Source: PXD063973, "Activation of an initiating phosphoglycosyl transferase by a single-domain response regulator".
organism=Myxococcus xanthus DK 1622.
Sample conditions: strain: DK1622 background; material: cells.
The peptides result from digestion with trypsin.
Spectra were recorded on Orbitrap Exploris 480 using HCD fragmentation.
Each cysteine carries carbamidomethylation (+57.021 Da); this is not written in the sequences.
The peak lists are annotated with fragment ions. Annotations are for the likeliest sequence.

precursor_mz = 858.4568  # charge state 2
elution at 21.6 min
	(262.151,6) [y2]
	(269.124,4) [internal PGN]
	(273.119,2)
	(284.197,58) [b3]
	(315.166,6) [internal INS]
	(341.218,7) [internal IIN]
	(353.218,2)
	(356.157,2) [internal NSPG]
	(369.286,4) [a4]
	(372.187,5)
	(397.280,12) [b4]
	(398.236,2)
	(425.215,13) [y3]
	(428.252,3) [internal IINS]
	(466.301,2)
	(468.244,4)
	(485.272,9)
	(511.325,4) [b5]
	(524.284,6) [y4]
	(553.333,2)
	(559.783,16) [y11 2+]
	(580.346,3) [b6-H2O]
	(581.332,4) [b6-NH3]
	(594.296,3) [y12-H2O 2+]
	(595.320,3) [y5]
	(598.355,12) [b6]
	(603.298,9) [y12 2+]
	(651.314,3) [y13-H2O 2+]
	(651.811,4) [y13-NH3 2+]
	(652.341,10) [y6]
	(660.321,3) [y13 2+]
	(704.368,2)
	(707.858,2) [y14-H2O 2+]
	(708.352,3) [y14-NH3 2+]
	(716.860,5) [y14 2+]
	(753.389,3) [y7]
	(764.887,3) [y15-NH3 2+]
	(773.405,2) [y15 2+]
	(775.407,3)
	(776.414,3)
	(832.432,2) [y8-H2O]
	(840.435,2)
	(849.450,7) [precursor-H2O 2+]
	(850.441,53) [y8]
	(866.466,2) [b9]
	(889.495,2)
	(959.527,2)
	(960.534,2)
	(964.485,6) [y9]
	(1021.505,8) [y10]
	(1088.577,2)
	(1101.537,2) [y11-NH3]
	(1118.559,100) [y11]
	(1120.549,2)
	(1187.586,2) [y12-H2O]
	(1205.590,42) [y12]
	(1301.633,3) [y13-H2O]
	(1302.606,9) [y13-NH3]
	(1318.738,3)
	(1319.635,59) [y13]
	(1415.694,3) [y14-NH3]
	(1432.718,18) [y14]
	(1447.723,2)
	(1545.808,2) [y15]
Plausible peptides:
1) AVIINSPGNPTGAVYSR (0.99)
Mods: none | Elemental formula: C75H122N22O24 | Calculated monoisotopic mass: 1714.9002 Da | Precursor error: -0.7 ppm | Bond coverage: 14 of 16 | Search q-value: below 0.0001 | Protein match: Aminotransferase (MXAN_3386, Q1D6Z0) | Measured neutral mass: 1714.899 Da